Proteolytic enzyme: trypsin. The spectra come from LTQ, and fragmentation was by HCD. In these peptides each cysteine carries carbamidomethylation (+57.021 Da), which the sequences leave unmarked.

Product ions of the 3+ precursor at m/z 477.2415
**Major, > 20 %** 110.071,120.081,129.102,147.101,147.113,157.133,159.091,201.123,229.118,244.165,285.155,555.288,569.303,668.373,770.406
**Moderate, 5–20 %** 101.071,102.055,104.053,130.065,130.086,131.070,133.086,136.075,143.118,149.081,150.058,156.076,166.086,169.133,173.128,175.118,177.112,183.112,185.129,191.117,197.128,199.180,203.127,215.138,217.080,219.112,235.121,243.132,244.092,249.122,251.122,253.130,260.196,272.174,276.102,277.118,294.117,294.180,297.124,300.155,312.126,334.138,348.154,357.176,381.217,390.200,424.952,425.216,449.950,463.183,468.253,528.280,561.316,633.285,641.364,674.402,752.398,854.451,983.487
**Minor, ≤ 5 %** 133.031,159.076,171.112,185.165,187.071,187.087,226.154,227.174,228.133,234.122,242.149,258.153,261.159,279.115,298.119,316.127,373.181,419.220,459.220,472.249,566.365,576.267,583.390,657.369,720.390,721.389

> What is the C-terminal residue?
That is lysine (K).

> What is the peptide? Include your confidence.
LDAFEWLSSHPK (0.99)

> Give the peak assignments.
imm. F = 120.081, y5 = 555.288, imm. W = 159.091, a2 = 201.123, y2 = 244.165, b2 = 229.118, y1-H2O = 129.102, y6 = 668.373, imm. H = 110.071, y1 = 147.113, y3++ = 191.117, y7 = 854.451, DAFE internal = 463.183, y1-NH3 = 130.086, DAF internal = 334.138, imm. E = 102.055, b3 = 300.155, y8 = 983.487, y4 = 468.253, LSSH internal = 425.216, AFE internal = 348.154, y2-H2O = 226.154, y7-NH3++ = 419.220, b5 = 576.267

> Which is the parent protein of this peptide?
Alpha-humulene/(-)-(E)-beta-caryophyllene synthase (TPS21, Q84UU4), residues 421 to 432; number of other genes with the same peptide: 4.

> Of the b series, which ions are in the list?
b2, b3 and b5.

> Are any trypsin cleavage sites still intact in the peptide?
None.

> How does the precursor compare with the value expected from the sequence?
A theoretical m/z of 477.2419 puts the error at -0.8 ppm.